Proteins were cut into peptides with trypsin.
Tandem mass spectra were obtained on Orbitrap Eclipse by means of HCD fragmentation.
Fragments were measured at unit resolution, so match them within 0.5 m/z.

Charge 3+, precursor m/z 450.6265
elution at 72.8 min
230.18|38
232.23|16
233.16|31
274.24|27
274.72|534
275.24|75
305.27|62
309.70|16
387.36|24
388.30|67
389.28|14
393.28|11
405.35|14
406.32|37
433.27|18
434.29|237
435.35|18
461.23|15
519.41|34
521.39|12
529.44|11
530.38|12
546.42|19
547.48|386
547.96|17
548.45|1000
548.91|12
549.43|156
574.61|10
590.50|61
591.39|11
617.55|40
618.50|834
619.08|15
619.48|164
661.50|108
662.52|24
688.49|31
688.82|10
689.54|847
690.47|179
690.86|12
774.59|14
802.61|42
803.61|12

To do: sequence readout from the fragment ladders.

Precursor neutral mass is 1348.858 Da (m/z 450.6265, charge state 3+).

Stepping through the b ions from the N-terminus, beginning from a proton (1.007):
b1 434.29: +433.28 = E with the terminal +304.21
b2 547.48: +113.19 = L/I
b3 618.50: +71.02 = A
b4 689.54: +71.04 = A
b5 802.61: +113.07 = L/I
Beyond the last b ion, up to the whole peptide (MH+, less water): 529.24 = a gap, perhaps K(+304.21) + P

From these steps alone: [TMTpro]-ELAAL[529.24]. Leu and Ile weigh the same, so both are written L.

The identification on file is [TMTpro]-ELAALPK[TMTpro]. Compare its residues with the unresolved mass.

529.24 = PK[TMTpro] (calculated 529.355)
Calculated mass 1348.858 Da; observed 1348.858 Da.

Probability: 0.99
Peaks accounted for: 406.32 = a1, 434.29 = b1, 435.35 = b1 isotope, 519.41 = a2, 547.48 = b2, 548.45 = y2, 590.50 = a3, 618.50 = b3, 661.50 = y3, 662.52 = y3 isotope, 689.54 = b4, 690.47 = b4 isotope, 802.61 = b5